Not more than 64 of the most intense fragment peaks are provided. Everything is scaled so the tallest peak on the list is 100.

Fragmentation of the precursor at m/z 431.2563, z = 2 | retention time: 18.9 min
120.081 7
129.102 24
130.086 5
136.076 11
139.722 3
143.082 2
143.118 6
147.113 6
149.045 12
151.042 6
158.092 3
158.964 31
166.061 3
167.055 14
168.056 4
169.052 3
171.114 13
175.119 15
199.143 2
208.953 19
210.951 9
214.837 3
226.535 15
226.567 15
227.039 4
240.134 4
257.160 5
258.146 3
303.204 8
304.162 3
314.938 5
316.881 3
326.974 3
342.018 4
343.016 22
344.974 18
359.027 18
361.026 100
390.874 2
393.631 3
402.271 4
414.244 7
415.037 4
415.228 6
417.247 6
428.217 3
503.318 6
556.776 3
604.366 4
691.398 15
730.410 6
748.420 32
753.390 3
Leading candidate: LGSTTVGVK, secure
Modified residues: none
Chemical formula: C37H68N10O13
Intensity explained: 25%
Backbone bonds with an ion: 7 of 8
Observed mass: 860.498 Da
Residues whose order the peaks leave open: G7-V8
Peaks accounted for: 147.113 y1; 303.204 y3; 402.271 y4; 503.318 y5; 604.366 y6; 691.398 y7; 748.420 y8; 171.114 b2; 258.146 b3; 129.102 y1-H2O; 130.086 y1-NH3; 730.410 y8-H2O; 240.134 b3-H2O; 143.118 a2

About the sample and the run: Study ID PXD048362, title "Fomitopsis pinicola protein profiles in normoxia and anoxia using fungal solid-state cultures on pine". The sample was obtained from Fomitopsis pinicola. The protease used was trypsin. The instrument was Orbitrap Exploris 480.